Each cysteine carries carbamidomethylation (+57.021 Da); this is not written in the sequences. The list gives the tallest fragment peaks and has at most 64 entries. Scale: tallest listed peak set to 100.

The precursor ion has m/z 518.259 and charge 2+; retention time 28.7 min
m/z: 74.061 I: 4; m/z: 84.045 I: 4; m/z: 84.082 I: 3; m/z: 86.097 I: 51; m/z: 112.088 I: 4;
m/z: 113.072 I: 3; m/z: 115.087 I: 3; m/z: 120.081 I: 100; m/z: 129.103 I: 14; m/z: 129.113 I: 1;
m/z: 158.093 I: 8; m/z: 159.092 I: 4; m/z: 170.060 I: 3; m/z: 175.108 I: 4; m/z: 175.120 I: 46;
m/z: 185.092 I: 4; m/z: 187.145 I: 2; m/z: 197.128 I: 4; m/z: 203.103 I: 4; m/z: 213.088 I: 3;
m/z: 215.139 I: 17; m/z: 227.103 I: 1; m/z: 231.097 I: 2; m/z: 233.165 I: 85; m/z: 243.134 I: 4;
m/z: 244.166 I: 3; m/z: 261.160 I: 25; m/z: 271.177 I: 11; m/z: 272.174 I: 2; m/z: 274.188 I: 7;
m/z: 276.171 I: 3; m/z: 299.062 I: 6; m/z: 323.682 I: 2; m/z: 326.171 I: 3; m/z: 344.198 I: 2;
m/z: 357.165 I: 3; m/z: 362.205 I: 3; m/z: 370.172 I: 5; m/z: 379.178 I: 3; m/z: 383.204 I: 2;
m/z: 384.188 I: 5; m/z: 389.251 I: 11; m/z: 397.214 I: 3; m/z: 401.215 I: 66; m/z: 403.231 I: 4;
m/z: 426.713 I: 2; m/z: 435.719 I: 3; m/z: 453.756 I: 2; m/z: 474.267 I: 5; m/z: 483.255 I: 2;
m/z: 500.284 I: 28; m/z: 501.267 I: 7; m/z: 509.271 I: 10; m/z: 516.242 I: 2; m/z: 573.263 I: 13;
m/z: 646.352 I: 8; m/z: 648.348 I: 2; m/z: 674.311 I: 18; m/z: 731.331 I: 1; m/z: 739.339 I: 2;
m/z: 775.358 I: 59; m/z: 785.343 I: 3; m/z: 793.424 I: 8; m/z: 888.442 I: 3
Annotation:
175.120 y1
401.215 y3
516.242 y4
573.263 y5
674.311 y6
775.358 y7
888.442 y8
261.160 b2
362.205 b3
158.093 y1-NH3
383.204 y3-H2O
384.188 y3-NH3
379.178 y7-H2O++
435.719 y8-H2O++
344.198 b3-H2O
233.165 a2
175.108 internal TT-CO
185.092 internal DP-CO
187.145 internal LT-CO
197.128 internal LT-H2O
203.103 internal TT
213.088 internal DP
215.139 internal LT
227.103 internal PE
74.061 imm(T)
84.045 imm(E-H2O)
86.097 imm(L/I)
112.088 imm(R-NH3)
120.081 imm(F)
129.113 imm(R)
Plausible peptides:
- FLTTGDPER 99%
Theoretical neutral mass: 1034.5033 Da | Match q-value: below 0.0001 | Species: Paracoccus denitrificans | Order taken from the database: P7-E8

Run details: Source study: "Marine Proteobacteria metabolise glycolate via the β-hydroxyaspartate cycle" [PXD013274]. The specimen is from Paracoccus denitrificans PD1222. Experimental condition: strain: PD1222; material: cells; time: mid-exponential phase; extract: SDS lysate, tryptic peptides (SP3). The proteins underwent trypsin digestion. MS instrument: Q Exactive.